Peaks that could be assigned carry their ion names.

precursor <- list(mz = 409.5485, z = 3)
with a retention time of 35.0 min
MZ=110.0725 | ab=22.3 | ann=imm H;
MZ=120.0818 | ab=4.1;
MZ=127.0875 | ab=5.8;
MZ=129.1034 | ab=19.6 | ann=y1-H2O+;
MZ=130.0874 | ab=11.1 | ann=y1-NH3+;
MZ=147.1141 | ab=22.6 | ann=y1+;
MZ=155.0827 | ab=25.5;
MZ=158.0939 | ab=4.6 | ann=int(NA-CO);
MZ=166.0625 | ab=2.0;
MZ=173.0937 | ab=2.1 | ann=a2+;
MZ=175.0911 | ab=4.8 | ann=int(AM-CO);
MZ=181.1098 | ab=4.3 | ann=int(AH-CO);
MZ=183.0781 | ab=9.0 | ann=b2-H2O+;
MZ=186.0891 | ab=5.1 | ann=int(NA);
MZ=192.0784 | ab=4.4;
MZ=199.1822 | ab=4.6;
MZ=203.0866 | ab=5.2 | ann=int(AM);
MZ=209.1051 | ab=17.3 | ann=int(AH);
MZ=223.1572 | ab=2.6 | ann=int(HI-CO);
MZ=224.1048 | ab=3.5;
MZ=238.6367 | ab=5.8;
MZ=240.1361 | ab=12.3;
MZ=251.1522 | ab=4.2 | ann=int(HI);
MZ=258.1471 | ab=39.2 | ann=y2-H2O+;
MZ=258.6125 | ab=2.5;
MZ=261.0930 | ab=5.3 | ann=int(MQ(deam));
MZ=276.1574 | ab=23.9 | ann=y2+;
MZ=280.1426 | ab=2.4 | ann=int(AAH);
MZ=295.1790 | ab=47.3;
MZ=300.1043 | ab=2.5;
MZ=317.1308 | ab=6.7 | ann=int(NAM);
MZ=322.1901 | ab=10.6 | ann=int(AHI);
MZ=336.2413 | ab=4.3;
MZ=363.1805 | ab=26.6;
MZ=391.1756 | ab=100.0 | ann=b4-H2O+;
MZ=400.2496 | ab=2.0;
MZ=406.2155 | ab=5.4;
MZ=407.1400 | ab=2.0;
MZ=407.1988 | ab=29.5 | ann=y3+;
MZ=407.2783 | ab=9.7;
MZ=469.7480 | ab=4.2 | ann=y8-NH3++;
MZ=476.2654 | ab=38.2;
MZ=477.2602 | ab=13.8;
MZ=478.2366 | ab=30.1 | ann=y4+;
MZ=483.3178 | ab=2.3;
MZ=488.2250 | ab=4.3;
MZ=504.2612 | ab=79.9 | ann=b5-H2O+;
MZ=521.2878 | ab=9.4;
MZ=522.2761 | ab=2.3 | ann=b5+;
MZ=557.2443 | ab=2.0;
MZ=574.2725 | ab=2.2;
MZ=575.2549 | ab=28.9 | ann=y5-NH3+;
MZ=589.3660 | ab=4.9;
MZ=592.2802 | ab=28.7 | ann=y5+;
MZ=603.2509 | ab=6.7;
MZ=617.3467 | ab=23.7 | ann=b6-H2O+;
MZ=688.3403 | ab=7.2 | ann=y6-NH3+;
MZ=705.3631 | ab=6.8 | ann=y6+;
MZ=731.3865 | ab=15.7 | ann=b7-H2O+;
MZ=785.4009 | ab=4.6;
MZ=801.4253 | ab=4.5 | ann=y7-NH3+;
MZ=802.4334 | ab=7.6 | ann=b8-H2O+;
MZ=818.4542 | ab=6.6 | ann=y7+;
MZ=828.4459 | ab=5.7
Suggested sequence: EAAHIINAMQ(deam)K
Est. probability: 99%
Modified residues: deamidation on Q10
Chemical formula: C52H87N15O17S
Monoisotopic mass: 1225.6125 Da
Error: +9.1 ppm
Source protein: Serine/threonine-protein kinase Nek11 (NEK11, Q8NG66)
Protein positions: 313-323
Species: Homo sapiens
Precursor neutral mass: 1225.624 Da
Residues the ladder does not order: E1-H4

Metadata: The biological source of the sample is Homo sapiens. Proteolysis: trypsin. Acquired with HCD fragmentation.